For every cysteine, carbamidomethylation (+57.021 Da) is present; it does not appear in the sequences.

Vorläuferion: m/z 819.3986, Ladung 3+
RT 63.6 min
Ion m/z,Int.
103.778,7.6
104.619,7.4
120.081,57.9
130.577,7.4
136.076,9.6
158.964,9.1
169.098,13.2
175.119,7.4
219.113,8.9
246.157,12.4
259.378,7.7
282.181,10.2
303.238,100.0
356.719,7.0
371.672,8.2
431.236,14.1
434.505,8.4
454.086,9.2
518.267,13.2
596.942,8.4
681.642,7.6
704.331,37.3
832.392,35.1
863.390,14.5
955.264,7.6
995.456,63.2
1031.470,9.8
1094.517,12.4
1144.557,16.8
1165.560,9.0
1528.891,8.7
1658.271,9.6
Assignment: TYEQGQGVPALFAVYQDASGQAR
Confidence: firm
Mods: none
Formula: C108H162N30O36
Monoisotopic mass: 2455.1768 Da
Matched intensity: 62%
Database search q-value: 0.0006
Neutral mass: 2455.174 Da
Stretches of unproven order: T1-V8, P9-A10, D17-A18, G20-Q21
Peaks accounted for: 120.081 (imm F); 136.076 (imm Y); 169.098 (int(PA)); 175.119 (y1); 219.113 (int(FA)); 246.157 (y2); 282.181 (int(PAL)); 431.236 (y4); 518.267 (y5); 704.331 (y7); 832.392 (y8); 863.390 (b8); 995.456 (y9); 1031.470 (b10); 1094.517 (y10); 1144.557 (b11); 1165.560 (y11)

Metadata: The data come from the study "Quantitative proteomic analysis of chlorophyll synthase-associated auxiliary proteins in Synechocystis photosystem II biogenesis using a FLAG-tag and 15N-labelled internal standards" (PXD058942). The sample was prepared from Synechocystis sp. PCC 6803. Thylakoid membranes solubilized with dodecyl-maltoside and glycol-diosgenin; anti-FLAG immunoaffinity purification of FLAG-ChlG; eluate spiked with 15N-labelled concatenated peptide standard; Lys-C/trypsin digestion; LC-MS/MS on Q Exactive HF. Experimental condition: strain: FLAG-ChlG/ΔchlG/ΔhliC; genotype: FLAG-tagged ChlG, chlG deletion, hliC knockout; material: thylakoid membranes; treatment: high light (300 µmol photons m-2 s-1); time: 2 h high light; medium: BG11; extract: anti-FLAG pulldown of FLAG-ChlG complexes. Protein digestion was performed with trypsin. Recorded on Q Exactive HF.